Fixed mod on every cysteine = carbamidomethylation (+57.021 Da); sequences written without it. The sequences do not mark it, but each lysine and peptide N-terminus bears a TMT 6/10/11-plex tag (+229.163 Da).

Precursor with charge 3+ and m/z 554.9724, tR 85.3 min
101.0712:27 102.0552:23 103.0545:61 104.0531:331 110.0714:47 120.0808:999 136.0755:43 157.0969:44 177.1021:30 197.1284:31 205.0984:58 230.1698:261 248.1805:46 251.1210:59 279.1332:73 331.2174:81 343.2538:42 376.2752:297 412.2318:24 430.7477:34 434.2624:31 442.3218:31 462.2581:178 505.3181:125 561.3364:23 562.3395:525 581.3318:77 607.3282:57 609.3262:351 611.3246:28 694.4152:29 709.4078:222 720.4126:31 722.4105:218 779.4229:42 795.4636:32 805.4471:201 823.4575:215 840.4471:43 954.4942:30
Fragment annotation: 376.2752: y1, 505.3181: y2, 562.3395: y3, 709.4078: y4, 840.4471: y5, 331.2174: b1, 462.2581: b2, 609.3262: b3, 722.4105: b4, 823.4575: b5, 954.4942: b6, 805.4471: b5-H2O, 434.2624: a2, 581.3318: a3, 694.4152: a4, 795.4636: a5, 177.1021: FG-CO internal, 205.0984: FG internal, 102.0552: immonium E, 104.0531: immonium M, 120.0808: immonium F, 230.1698: intact tag
Candidate peptides:
1. TMFLTMFGEK [firm, 99%]
Formula: C71[13C]8H125N13[15N]2O19S2; Monoisotopic mass: 1661.8927 Da; Precursor error: +1.6 ppm; Share of listed intensity explained: 85%; Bond coverage: 9 of 9; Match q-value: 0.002; Observed mass: 1661.895 Da; Termini: one end was not made by the enzyme; Order not fixed by the main ion series: none

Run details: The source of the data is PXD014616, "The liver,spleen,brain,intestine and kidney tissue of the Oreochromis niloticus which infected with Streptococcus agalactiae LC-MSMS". The sample was sourced from Oreochromis niloticus niloticus. Sample details: fraction: 10. The peptides come from proteins digested with trypsin. Spectra from Q Exactive, fragmentation method HCD.